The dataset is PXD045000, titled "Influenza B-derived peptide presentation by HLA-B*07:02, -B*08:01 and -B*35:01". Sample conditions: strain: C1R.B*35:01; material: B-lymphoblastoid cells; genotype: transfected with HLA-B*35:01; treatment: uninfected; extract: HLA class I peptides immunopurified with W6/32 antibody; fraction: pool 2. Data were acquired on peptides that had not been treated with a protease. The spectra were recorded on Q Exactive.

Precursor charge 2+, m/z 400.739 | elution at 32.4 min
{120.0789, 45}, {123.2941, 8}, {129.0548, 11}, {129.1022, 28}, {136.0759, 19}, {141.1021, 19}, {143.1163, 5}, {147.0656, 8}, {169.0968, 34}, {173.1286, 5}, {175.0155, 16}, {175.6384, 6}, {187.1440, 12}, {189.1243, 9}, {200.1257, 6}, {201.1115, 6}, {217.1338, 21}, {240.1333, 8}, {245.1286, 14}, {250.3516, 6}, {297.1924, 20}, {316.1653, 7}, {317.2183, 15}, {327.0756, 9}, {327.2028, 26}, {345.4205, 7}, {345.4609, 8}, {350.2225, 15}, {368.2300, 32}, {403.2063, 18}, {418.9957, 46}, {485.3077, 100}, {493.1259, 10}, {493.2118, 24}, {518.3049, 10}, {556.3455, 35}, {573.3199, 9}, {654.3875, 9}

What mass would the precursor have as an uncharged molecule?
Applying (m/z − 1.00728) × 2 yields 799.463 Da.

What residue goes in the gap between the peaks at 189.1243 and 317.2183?
Gap 128.0940: lysine (K), residue mass 128.0950.

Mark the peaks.
y2 +AV at 189.1243, y3 +K at 317.2183, y5 +PA at 485.3077, y6 +A at 556.3455, y7^2 +P at 327.2028, b2 +FP at 245.1286, b3 +A at 316.1653, a2 at 217.1338, internal APA at 240.1333, internal PAK at 297.1924, internal APAK at 368.2300, Imm-F at 120.0789

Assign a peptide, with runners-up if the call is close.
FPAPAKAV
Probability: 98%

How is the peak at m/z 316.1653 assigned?
What appears at m/z 316.1653 is b3, namely the first 3 residues (FPA), charge 1+.